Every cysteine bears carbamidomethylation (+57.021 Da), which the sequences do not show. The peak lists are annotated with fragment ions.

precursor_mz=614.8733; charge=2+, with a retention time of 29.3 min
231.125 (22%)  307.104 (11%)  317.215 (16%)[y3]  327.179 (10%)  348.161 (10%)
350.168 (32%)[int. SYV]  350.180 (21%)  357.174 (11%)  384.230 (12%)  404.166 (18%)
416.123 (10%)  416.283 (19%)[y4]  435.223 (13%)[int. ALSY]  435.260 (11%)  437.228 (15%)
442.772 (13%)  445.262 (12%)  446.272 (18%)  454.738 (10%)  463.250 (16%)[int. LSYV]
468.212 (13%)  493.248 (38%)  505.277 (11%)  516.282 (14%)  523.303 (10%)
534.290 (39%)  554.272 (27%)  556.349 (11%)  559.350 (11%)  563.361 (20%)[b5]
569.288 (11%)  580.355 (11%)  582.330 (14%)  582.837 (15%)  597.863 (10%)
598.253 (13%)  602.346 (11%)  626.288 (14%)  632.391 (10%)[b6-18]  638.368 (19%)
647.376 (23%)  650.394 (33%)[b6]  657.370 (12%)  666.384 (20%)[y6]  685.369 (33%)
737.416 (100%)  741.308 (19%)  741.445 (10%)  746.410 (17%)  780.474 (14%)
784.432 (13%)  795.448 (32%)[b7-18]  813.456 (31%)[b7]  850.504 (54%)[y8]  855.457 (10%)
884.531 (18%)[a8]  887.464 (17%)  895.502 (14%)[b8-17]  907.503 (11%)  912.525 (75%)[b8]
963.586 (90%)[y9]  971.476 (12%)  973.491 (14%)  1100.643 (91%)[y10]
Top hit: KHIALSYVIGK
Reliability: firm
Modifications: none
Calculated mass: 1227.7339 Da
Precursor mass error: -1.5 ppm
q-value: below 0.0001
Observed mass: 1227.732 Da

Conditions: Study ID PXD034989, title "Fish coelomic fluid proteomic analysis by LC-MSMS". The proteins had been digested by trypsin. MS instrument: timsTOF Pro.